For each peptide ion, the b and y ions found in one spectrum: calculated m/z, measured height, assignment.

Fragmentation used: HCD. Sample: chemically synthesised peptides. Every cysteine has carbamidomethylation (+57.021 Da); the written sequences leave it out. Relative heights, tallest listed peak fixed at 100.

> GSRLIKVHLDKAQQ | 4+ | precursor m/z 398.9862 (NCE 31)
145.061, 2% <b2>
147.076, 32% <y1>
264.169, 1% <b5^2>
275.135, 2% <y2>
297.856, 8% <b8^3>
301.162, 28% <b3>
346.172, 2% <y3>
373.893, 17% <b10^3>
377.750, 5% <b7^2>
414.246, 27% <b4>
416.591, 3% <b11^3>
420.222, 11% <y7^2>
440.270, 8% <b12^3>
446.280, 100% <b8^2>
469.756, 5% <y8^2>
474.267, 6% <y4>
482.956, 5% <b13^3>
483.628, 6% <y12^3>
502.822, 10% <b9^2>
512.639, 4% <y13^3>
527.330, 16% <b5>
533.804, 10% <y9^2>
560.335, 58% <b10^2>
589.294, 15% <y5>
624.383, 5% <b11^2>
655.425, 9% <b6>
659.901, 4% <b12^2>
702.378, 6% <y6>
754.493, 4% <b7>
839.437, 2% <y7>
1119.663, 1% <b10>

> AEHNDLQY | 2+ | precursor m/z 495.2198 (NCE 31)
182.081, 62% <y1>
284.112, 17% <b5^2>
338.146, 20% <b3>
452.189, 9% <b4>
567.216, 100% <b5>
652.294, 23% <y5>
680.300, 65% <b6>
808.358, 21% <b7>

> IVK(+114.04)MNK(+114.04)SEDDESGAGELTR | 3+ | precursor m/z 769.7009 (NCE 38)
175.119, 29% <y1>
213.160, 14% <b2>
276.167, 9% <y2>
389.251, 24% <y3>
455.298, 13% <b3>
518.293, 7% <y4>
575.315, 51% <y5>
586.338, 5% <b4>
646.352, 25% <y6>
703.373, 78% <y7>
790.405, 100% <y8>
919.448, 46% <y9>
1034.475, 37% <y10>
1149.502, 31% <y11>
1278.544, 20% <y12>
1365.576, 37% <y13>
1607.714, 5% <y14>

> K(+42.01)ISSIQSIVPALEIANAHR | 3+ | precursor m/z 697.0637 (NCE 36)
175.119, 9% <y1>
284.197, 14% <b2>
286.176, 1% <b5^2>
312.178, 3% <y2>
350.205, 4% <b6^2>
371.229, 10% <b3>
383.215, 6% <y3>
393.721, 3% <b7^2>
458.261, 5% <b4>
462.257, 2% <y8^2>
497.258, 6% <y4>
497.775, 1% <y9^2>
546.301, 11% <y10^2>
568.295, 17% <y5>
571.345, 7% <b5>
595.836, 2% <y11^2>
681.379, 22% <y6>
699.404, 4% <b6>
786.436, 8% <b7>
810.422, 20% <y7>
899.520, 2% <b8>
923.506, 17% <y8>
994.543, 12% <y9>
1091.596, 100% <y10>
1190.664, 15% <y11>
1303.748, 2% <y12>
1390.780, 4% <y13>

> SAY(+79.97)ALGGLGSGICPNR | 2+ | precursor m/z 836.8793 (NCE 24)
175.119, 4% <y1>
386.215, 43% <y3>
402.106, 28% <b3>
473.143, 51% <b4>
546.245, 44% <y4>
586.227, 32% <b5>
600.811, 2% <y12^2>
636.330, 2% <y13^2>
643.249, 11% <b6>
659.329, 5% <y5>
700.270, 13% <b7>
716.351, 17% <y6>
757.845, 12% <y14^2>
793.363, 2% <y15^2>
803.383, 19% <y7>
813.354, 27% <b8>
860.404, 78% <y8>
870.376, 7% <b9>
957.408, 5% <b10>
973.488, 13% <y9>
1014.429, 5% <b11>
1030.510, 34% <y10>
1087.531, 100% <y11>
1127.513, 16% <b12>
1200.615, 25% <y12>
1271.652, 18% <y13>
1287.544, 14% <b13>

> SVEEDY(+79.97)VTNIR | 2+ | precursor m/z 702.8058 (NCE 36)
175.119, 75% <y1>
187.108, 87% <b2>
288.203, 40% <y2>
316.150, 16% <b3>
402.246, 33% <y3>
503.294, 100% <y4>
602.362, 77% <y5>
845.392, 55% <y6>
960.419, 81% <y7>
1089.461, 7% <y8>
1218.504, 26% <y9>

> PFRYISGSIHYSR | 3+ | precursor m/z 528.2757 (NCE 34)
175.119, 33% <y1>
245.128, 6% <b2>
262.151, 22% <y2>
281.640, 97% <y4^2>
282.650, 7% <b4^2>
338.182, 8% <y5^2>
339.192, 4% <b5^2>
381.698, 3% <y6^2>
382.708, 3% <b6^2>
401.230, 9% <b3>
410.209, 5% <y7^2>
411.219, 3% <b7^2>
425.214, 100% <y3>
453.725, 4% <y8^2>
454.735, 6% <b8^2>
510.267, 2% <y9^2>
511.277, 3% <b9^2>
562.273, 98% <y4>
564.293, 9% <b4>
579.806, 6% <b10^2>
661.338, 5% <b11^2>
669.849, 4% <y11^2>
675.357, 11% <y5>
677.377, 6% <b5>
743.383, 15% <y12^2>
762.389, 5% <y6>
764.409, 4% <b6>
819.411, 9% <y7>
821.430, 12% <b7>
906.443, 12% <y8>
908.462, 35% <b8>
1019.527, 2% <y9>
1021.547, 21% <b9>
1182.590, 2% <y10>

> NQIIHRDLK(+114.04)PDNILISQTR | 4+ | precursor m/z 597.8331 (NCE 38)
175.119, 17% <y1>
243.109, 37% <b2>
276.167, 4% <y2>
356.193, 15% <b3>
404.225, 8% <y3>
491.257, 67% <y4>
542.965, 3% <y13^3>
604.341, 100% <y5>
606.336, 3% <b5>
616.847, 11% <b9^2>
717.425, 52% <y6>
722.886, 6% <b11^2>
779.908, 7% <b12^2>
836.450, 8% <b13^2>
877.464, 9% <b7>
990.548, 13% <b8>
1232.686, 9% <b9>

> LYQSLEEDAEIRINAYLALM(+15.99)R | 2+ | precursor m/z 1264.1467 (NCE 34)
175.119, 65% <y1>
277.155, 15% <b2>
405.213, 18% <b3>
492.245, 12% <b4>
506.276, 9% <y4>
605.329, 6% <b5>
619.360, 6% <y5>
675.390, 21% <y11^2>
734.372, 9% <b6>
775.430, 100% <y13^2>
832.943, 18% <y14^2>
897.464, 12% <y15^2>
967.503, 9% <y8>
978.441, 15% <b8>
1080.587, 9% <y9>
1178.521, 9% <b10>
1447.706, 9% <b12>
1745.870, 6% <b15>

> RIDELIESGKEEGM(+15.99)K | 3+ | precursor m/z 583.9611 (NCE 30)
147.113, 13% <y1>
294.148, 1% <y2>
314.177, 2% <b5^2>
351.170, 6% <y3>
369.179, 4% <y6^2>
370.719, 5% <b6^2>
385.219, 7% <b3>
397.689, 6% <y7^2>
435.240, 3% <b7^2>
441.205, 22% <y8^2>
480.212, 5% <y4>
505.727, 9% <y9^2>
514.262, 33% <b4>
562.269, 6% <y10^2>
609.255, 11% <y5>
627.346, 100% <b5>
635.836, 9% <b11^2>
683.332, 2% <y12^2>
700.357, 9% <b12^2>
728.868, 5% <b13^2>
737.350, 5% <y6>
740.430, 49% <b6>
794.371, 15% <y7>
802.385, 2% <b14^2>
869.473, 29% <b7>
881.403, 25% <y8>
956.505, 7% <b8>
1010.446, 18% <y9>
1013.526, 9% <b9>
1123.530, 2% <y10>

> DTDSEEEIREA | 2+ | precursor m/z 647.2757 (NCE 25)
217.082, 65% <b2>
219.098, 13% <y2>
332.109, 34% <b3>
375.199, 98% <y3>
419.141, 28% <b4>
488.283, 52% <y4>
538.231, 10% <b9^2>
548.183, 15% <b5>
617.325, 65% <y5>
677.226, 17% <b6>
746.368, 100% <y6>
806.269, 29% <b7>
875.411, 51% <y7>
919.353, 15% <b8>
962.443, 59% <y8>
1075.454, 23% <b9>
1077.469, 73% <y9>

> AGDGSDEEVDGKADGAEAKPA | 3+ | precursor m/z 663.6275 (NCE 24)
129.066, 15% <b2>
244.093, 20% <b3>
301.114, 9% <b4>
388.146, 9% <b5>
503.173, 8% <b6>
515.282, 19% <y5>
632.216, 7% <b7>
673.771, 5% <b14^2>
679.333, 100% <y14^2>
737.800, 3% <b16^2>
743.855, 65% <y15^2>
801.368, 43% <y16^2>
837.840, 4% <b18^2>
844.884, 25% <y17^2>
873.395, 32% <y18^2>
930.908, 21% <y19^2>
950.414, 2% <b20^2>
959.419, 13% <y20^2>